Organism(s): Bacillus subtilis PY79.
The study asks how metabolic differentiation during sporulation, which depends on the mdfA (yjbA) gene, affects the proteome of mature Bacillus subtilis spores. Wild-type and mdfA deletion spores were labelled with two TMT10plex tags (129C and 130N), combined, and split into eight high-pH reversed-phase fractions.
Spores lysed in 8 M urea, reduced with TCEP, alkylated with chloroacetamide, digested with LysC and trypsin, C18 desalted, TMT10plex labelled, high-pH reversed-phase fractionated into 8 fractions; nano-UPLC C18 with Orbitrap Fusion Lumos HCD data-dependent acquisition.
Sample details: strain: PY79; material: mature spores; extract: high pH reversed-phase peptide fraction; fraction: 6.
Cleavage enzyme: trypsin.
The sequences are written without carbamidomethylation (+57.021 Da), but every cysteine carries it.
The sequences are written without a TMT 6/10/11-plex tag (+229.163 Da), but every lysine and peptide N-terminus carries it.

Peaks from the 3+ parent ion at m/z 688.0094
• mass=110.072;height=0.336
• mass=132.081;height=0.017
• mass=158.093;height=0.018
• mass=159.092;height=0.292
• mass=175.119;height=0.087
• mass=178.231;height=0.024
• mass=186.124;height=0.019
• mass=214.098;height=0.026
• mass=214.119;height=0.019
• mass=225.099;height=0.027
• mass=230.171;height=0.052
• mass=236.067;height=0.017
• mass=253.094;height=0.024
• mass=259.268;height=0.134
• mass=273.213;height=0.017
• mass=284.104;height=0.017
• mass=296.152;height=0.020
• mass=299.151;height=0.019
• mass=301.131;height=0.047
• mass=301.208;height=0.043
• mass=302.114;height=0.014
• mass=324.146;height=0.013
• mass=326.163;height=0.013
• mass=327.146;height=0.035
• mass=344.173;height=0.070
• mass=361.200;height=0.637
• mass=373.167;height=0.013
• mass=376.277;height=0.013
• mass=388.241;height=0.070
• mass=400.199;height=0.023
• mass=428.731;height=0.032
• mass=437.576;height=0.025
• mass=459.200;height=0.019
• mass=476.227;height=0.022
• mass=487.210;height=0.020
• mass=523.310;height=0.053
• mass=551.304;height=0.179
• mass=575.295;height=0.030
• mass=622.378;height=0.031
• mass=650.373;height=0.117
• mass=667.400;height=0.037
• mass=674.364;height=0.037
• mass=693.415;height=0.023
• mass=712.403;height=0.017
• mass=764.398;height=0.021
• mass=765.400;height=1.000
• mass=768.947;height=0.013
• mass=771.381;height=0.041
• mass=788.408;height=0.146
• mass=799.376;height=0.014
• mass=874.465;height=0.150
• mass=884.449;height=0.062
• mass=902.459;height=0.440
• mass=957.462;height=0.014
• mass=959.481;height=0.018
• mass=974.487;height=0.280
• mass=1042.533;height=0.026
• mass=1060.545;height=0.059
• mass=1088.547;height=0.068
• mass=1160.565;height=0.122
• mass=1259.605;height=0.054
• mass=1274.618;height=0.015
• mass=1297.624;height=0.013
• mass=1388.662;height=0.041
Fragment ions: {"175.119": "y1 +R", "361.200": "y2 +W", "476.227": "y3 +D", "575.295": "y4 +V", "674.364": "y5 +V", "788.408": "y6 +N", "974.487": "y7 +W", "1160.565": "y8 +W", "1297.624": "y9 +H", "301.208": "b1 +A", "388.241": "b2 +S", "551.304": "b3 +Y", "650.373": "b4 +V", "765.400": "b5 +D", "902.459": "b6 +H", "1088.547": "b7 +W", "1274.618": "b8 +W", "1388.662": "b9 +N", "158.093": "y1-NH3", "344.173": "y2-NH3", "459.200": "y3-NH3", "771.381": "y6-NH3", "957.462": "y7-NH3", "884.449": "b6-H2O", "273.213": "a1", "523.310": "a3", "622.378": "a4", "874.465": "a6", "1060.545": "a7", "186.124": "int NV-CO", "214.119": "int NV", "225.099": "int DH-CO", "253.094": "int DH", "296.152": "int HW-CO", "301.131": "int WN", "302.114": "int DW", "324.146": "int HW", "373.167": "int WW", "400.199": "int WNV", "487.210": "int WWN", "110.072": "imm H", "159.092": "imm W", "230.171": "intact tag"}
Top candidate: ASYVDHWWNVVDWR
Est. probability: 0.99
Theoretical neutral mass: 2061.0060 Da; Mass error: +0.2 ppm; Intensity explained: 89%; Cleavages seen: 13 of 13; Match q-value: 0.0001; Protein match: Probable superoxide dismutase [Fe] (sodF, O35023); Taxon: Bacillus subtilis